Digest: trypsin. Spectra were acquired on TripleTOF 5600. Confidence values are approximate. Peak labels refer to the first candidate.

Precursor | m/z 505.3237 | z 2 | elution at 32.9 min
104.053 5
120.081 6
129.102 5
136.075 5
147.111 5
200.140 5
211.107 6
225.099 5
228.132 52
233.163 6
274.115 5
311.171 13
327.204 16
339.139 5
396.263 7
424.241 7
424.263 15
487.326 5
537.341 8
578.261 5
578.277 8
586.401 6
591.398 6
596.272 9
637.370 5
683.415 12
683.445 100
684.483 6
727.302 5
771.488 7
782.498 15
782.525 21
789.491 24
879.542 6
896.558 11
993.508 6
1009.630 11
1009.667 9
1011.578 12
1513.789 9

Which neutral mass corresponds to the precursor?
Computed: 1008.633 Da. Method: (m/z − 1.00728) × 2.

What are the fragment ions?
y1 at 147.111 | y4 at 487.326 | y5 at 586.401 | y6 at 683.445 | y7 at 782.525 | y8 at 896.558 | b2 at 228.132 | b3 at 327.204 | b4 at 424.263 | b6 at 637.370 | y1-H2O at 129.102 | y8-NH3 at 879.542 | b2-NH3 at 211.107 | a2 at 200.140 | a4 at 396.263 | internal-NVP at 311.171 | internal-PVNLI at 537.341

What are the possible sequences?
1. INVPVNLIK | 99%